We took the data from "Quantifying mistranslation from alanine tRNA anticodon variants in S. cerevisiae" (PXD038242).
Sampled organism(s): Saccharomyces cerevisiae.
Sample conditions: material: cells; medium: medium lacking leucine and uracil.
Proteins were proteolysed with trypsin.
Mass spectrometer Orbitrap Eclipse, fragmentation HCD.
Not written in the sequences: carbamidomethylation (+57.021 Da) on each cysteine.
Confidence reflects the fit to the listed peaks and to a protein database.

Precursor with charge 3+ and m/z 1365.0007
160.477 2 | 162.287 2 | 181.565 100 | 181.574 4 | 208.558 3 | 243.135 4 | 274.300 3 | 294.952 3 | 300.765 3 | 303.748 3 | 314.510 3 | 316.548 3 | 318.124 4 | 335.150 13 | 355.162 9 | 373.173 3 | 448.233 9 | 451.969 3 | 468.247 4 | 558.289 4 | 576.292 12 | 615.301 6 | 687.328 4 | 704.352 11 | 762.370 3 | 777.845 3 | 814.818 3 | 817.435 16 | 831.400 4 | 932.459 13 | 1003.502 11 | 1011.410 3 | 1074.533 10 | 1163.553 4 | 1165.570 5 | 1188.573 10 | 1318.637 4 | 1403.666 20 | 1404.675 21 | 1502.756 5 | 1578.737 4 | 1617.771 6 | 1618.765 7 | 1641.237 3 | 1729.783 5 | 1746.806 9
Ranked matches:
* DGVTIEFSTNVK[Acetyl]DEIVLSGNSVEDVSQNAADLQQICR, high
Elemental formula: C171H278N48O66S
Theoretical neutral mass: 4091.9593 Da
Error: +5.1 ppm
Matched intensity: 59%
Cleavages seen: 17 of 36
Assignments:
160.477 2 ? | 162.287 2 ? | 181.565 100 ? | 181.574 4 ? | 208.558 3 ? | 243.135 4 internal IE | 274.300 3 ? | 294.952 3 ? | 300.765 3 ? | 303.748 3 ? | 314.510 3 ? | 316.548 3 ? | 318.124 4 y2-NH3 | 335.150 13 y2 | 355.162 9 b4-H2O | 373.173 3 b4 | 448.233 9 y3 | 451.969 3 ? | 468.247 4 b5-H2O | 558.289 4 ? | 576.292 12 y4 | 615.301 6 b6 | 687.328 4 y5-NH3 | 704.352 11 y5 | 762.370 3 b7 | 777.845 3 ? | 814.818 3 ? | 817.435 16 y6 | 831.400 4 b8-H2O | 932.459 13 y7 | 1003.502 11 y8 | 1011.410 3 ? | 1074.533 10 y9 | 1163.553 4 b11 | 1165.570 5 b22-NH3 2+ | 1188.573 10 y10 | 1318.637 4 ? | 1403.666 20 y12 | 1404.675 21 y12 M+1 | 1502.756 5 y13 | 1578.737 4 ? | 1617.771 6 y14 | 1618.765 7 y14 M+1 | 1641.237 3 ? | 1729.783 5 y15-NH3 | 1746.806 9 y15